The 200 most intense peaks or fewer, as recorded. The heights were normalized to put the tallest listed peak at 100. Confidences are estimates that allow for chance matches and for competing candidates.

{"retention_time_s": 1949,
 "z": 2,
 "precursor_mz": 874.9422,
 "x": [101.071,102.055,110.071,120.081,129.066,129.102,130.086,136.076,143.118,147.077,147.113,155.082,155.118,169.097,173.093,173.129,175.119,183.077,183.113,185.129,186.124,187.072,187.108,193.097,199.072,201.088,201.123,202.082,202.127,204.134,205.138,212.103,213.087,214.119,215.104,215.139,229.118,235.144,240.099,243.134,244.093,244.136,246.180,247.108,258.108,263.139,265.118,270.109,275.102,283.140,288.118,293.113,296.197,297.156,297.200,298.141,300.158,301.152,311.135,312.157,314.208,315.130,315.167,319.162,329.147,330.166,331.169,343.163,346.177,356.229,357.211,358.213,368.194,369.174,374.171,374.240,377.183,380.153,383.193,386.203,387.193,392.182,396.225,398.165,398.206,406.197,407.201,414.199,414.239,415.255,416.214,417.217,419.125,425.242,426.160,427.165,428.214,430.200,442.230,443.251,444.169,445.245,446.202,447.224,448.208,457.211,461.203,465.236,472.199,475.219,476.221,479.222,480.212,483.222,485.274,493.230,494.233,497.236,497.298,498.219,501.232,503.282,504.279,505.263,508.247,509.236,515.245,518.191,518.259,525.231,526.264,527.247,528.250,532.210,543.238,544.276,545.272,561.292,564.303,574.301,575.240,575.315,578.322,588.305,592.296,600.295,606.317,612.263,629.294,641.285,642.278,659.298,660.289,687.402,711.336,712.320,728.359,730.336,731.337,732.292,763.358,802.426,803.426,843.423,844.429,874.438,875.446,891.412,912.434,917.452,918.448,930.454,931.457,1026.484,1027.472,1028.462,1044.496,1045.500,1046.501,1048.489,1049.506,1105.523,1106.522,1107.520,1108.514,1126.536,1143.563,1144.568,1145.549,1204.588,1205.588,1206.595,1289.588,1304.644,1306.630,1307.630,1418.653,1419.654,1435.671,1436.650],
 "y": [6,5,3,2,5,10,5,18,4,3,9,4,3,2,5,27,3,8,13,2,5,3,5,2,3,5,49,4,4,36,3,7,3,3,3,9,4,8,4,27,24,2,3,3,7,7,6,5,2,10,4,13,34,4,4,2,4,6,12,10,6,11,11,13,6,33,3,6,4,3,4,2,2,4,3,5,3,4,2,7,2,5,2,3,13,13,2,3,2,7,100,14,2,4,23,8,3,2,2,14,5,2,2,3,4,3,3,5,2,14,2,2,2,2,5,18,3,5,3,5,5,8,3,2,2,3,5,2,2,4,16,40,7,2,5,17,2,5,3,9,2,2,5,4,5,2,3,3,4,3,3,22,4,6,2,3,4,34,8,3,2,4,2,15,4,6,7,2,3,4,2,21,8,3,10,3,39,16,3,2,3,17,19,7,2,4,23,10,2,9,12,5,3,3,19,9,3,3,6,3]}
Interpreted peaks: y1 +K = 147.11; y2 +G = 204.13; y3 +D = 319.16; y4 +P = 416.21; y5 +Q = 544.28; y6 +D = 659.30; y7 +A = 730.34; y8 +L = 843.42; y9 +S = 930.45; y10 +N = 1044.50; y11 +V = 1143.56; y12 +Y = 1306.63; y13 +E = 1435.67; b2 +IS = 201.12; b3 +L = 314.21; b4 +E = 443.25; b5 +Y = 606.32; y1-H2O = 129.10; y1-NH3 = 130.09; y2-H2O = 186.12; y2-NH3 = 187.11; y3-H2O = 301.15; y4-H2O = 398.21; y5-H2O = 526.26; y5-NH3 = 527.25; y6-H2O = 641.29; y6-NH3 = 642.28; y7-H2O = 712.32; y10-H2O = 1026.48; y10-NH3 = 1027.47; y11-NH3 = 1126.54; y13-NH3 = 1418.65; b2-H2O = 183.11; b3-H2O = 296.20; b4-H2O = 425.24; b5-H2O = 588.31; a2 = 173.13; a4 = 415.26; a5 = 578.32; internal LA = 185.13; internal AD = 187.07; internal NS = 202.08; internal PD = 213.09; internal VN = 214.12; internal LE-CO = 215.14; internal YV-CO = 235.14; internal LE = 243.13; internal DQ = 244.09; internal YV = 263.14; internal EY-CO = 265.12; internal PDG = 270.11; internal EY-H2O = 275.10; internal EY = 293.11; internal NSL-H2O = 297.16; internal LAD = 300.16; internal SLE-H2O = 312.16; internal ADQ = 315.13; internal NSL = 315.17; internal SLE = 330.17; internal EYV-H2O = 374.17; internal YVN = 377.18; internal NSLA = 386.20; internal EYV = 392.18; internal QPDG = 398.17; internal LEY = 406.20; internal VNSL = 414.24; internal LADQ = 428.21; internal SLEY = 493.23; internal LEYV = 505.26; imm Q = 101.07; imm E = 102.06; imm Y = 136.08; b2 iso1 = 202.13; y2 iso1 = 205.14; internal LE iso1 = 244.14; b3-H2O iso1 = 297.20; internal SLE iso1 = 331.17; internal LEY iso1 = 407.20; y4 iso1 = 417.22; internal SLEY iso1 = 494.23; y5-NH3 iso1 = 528.25; y7 iso1 = 731.34; y8 iso1 = 844.43; y9 iso1 = 931.46; y10 iso1 = 1045.50; y10 iso2 = 1046.50; y11 iso1 = 1144.57; y12 iso1 = 1307.63; y13-NH3 iso1 = 1419.65
Match: ISLEYVNSLADQPDGK (0.99)
Modified residues: none
Elemental formula: C76H121N19O28
Precursor error: +4.0 ppm
Matched intensity: 68%
Protein: Formate--tetrahydrofolate ligase (fhs, A0A177NJG0)
Neutral mass: 1747.870 Da
Looks chimeric with: EAGADVVGMDDLAEQVK (2+), giving b2 = 201.09; y2 = 246.18; b3 = 258.11; b4 = 329.15; y3 = 374.24; b5 = 444.17; y4 = 503.28; b6 = 543.24; y6 = 687.40; y7 = 802.43; y8 = 917.45; y10 = 1105.52; y11 = 1204.59

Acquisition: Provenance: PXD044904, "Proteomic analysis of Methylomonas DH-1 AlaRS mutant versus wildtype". The sample analysed here came from Methylomonas sp. Cell lysate proteins (100 µg) in TEAB reduced with DTT, alkylated with IAA, trypsin-digested, desalted on Oasis HLB; nanoLC on PepMap C18 50 cm, 130 min gradient; Q Exactive Plus positive mode, data-dependent top 12. Sample details: strain: DH-1; material: cells; medium: nitrate mineral salts medium with 20% methane. Digested with trypsin. Fragmentation by HCD; spectra measured on Q Exactive Plus.